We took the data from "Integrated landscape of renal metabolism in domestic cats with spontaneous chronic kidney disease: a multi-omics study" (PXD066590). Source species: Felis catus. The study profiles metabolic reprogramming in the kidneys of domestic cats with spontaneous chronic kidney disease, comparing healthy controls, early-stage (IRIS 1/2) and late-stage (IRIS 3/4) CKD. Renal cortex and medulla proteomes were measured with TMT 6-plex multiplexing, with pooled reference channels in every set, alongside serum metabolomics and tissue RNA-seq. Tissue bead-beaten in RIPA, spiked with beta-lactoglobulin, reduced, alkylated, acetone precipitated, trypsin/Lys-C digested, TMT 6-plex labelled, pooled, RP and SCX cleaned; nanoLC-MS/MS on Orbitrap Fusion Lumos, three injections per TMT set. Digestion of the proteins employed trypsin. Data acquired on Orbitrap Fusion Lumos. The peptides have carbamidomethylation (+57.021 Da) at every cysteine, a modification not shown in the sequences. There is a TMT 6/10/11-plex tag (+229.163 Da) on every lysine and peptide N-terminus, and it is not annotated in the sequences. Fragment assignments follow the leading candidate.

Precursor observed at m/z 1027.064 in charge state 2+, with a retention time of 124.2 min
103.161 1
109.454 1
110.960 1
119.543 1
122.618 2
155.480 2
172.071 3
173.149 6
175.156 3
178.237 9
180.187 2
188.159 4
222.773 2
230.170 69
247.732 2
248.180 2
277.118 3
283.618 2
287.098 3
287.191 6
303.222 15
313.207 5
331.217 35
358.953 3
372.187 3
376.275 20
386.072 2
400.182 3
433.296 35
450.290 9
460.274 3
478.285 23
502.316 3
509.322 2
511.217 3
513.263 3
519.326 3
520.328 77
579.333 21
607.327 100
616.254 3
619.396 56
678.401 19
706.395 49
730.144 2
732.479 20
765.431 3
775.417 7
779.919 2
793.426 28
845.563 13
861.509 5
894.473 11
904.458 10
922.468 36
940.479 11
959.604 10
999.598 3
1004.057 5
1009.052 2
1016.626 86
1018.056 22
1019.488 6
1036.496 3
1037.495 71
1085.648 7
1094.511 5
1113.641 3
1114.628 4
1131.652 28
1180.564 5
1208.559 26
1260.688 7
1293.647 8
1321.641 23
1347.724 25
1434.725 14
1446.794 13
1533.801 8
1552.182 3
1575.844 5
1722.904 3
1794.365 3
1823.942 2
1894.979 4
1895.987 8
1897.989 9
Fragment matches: GN internal = 172.071 | intact tag = 230.170 | FE internal = 277.118 | N[Deamidated]GN internal = 287.098 | a1 = 303.222 | b1 = 331.217 | y1 = 376.275 | N[Deamidated]GNL internal = 400.182 | y2 = 433.296 | a2 = 450.290 | b2-H2O = 460.274 | b2 = 478.285 | y3-H2O = 502.316 | y3 = 520.328 | a3 = 579.333 | b3 = 607.327 | y4 = 619.396 | a4 = 678.401 | b4 = 706.395 | y5 = 732.479 | a5 = 765.431 | b5-H2O = 775.417 | b5 = 793.426 | y6 = 845.563 | a6 = 894.473 | b6-H2O = 904.458 | b6 = 922.468 | y7 = 959.604 | y8-NH3 = 999.598 | y8 = 1016.626 | precursor-H2O^2 = 1018.056 | b7-H2O = 1019.488 | b7 = 1037.495 | b8 = 1094.511 | y9-H2O = 1113.641 | y9-NH3 = 1114.628 | y9 = 1131.652 | a9 = 1180.564 | b9 = 1208.559 | y10 = 1260.688 | a10 = 1293.647 | b10 = 1321.641 | y11 = 1347.724 | b11 = 1434.725 | y12 = 1446.794 | b12 = 1533.801 | y13 = 1575.844 | y14 = 1722.904
First choice: TFEVSEN[Deamidated]GNLIVSGK - 0.99
Chemical formula: C85[13C]8H151N19[15N]2O30
Theoretical neutral mass: 2052.1145 Da
Backbone bonds with an ion: 14 of 14
Stretches of unproven order: none